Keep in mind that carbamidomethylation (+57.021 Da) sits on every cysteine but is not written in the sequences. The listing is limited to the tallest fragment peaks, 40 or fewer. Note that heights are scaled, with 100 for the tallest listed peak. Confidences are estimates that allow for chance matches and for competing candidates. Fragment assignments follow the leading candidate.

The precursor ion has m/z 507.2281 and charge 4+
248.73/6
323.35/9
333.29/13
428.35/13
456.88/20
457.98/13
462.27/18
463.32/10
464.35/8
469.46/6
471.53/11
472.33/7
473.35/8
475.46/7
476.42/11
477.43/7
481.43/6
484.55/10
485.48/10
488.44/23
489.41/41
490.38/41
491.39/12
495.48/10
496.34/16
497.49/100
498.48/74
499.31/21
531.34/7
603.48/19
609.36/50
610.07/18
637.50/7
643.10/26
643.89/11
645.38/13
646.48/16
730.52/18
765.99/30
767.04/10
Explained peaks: 333.29 [y3] | 495.48 [y9^2] | 609.36 [y17^3] | 730.52 [b14^2] | 496.34 [y4 or b5] | 765.99 [y14^2 or b15^2]
Proposed peptide: VTASHTTAMHSYN[+0.9840]GAYASR
Confidence in the match: 70%
Alternatives: nothing close
Measured neutral mass: 2024.883 Da

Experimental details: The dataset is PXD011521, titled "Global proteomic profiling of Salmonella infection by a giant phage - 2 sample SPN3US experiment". Digestion enzyme: trypsin. Instrument | LTQ Orbitrap Velos. Low-resolution MS/MS; allow 0.5 m/z on fragment masses.